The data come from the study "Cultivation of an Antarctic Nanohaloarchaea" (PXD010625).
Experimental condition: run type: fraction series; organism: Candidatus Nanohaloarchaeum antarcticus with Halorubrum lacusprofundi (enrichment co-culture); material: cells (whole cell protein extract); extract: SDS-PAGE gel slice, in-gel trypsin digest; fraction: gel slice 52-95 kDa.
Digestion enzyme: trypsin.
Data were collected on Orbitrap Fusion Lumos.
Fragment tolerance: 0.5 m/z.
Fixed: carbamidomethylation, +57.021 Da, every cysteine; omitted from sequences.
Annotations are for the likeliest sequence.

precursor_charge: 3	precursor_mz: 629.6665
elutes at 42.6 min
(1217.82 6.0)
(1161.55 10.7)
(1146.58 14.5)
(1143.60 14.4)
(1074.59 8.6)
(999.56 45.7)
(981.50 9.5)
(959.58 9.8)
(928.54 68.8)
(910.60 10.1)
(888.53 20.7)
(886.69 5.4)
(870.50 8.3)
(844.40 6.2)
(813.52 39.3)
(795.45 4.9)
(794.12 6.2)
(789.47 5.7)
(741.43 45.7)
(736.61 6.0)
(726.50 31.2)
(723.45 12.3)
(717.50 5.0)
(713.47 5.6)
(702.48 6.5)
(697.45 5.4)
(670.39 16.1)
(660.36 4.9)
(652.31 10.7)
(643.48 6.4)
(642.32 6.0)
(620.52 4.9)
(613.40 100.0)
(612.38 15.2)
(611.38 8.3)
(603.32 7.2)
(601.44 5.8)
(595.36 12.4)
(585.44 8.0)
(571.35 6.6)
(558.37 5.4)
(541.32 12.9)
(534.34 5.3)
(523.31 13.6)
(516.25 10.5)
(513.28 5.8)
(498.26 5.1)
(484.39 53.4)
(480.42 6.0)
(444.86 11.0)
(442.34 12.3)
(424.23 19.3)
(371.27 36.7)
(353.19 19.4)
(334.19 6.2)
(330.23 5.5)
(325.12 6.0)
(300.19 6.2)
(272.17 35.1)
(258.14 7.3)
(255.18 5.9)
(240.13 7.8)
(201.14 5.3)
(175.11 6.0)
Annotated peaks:
175.11	y1 +R
272.17	y2 +P
484.39	y4 +LV
613.40	y5 +E
726.50	y6 +L
813.52	y7 +S
928.54	y8 +D
999.56	y9 +A
1146.58	y10 +F
1217.82	y11 +A
258.14	b2 +EQ
442.34	b4 +LA
541.32	b5 +V
670.39	b6 +E
741.43	b7 +A
888.53	b8 +F
444.86	b8²⁺
959.58	b9 +A
480.42	b9²⁺
1074.59	b10 +D
1161.55	b11 +S
702.48	b13²⁺ +LE
255.18	y2-NH3
595.36	y5-H2O
795.45	y7-H2O
240.13	b2-H2O
424.23	b4-H2O
523.31	b5-H2O
652.31	b6-H2O
1143.60	b11-H2O
353.19	b3-H2O or y3-H2O
371.27	y3 or b3
723.45	y13²⁺ or b7-H2O
870.50	b8-H2O or y16-H2O²⁺
Putative peptide: EQLAVEAFADSLELVPR (confidence 99%)
Mods: none | Calculated monoisotopic mass: 1885.9785 Da | Matched intensity: 79% | Neutral mass: 1885.978 Da | Residues the ladder does not order: E1-Q2, L3-A4, L14-V15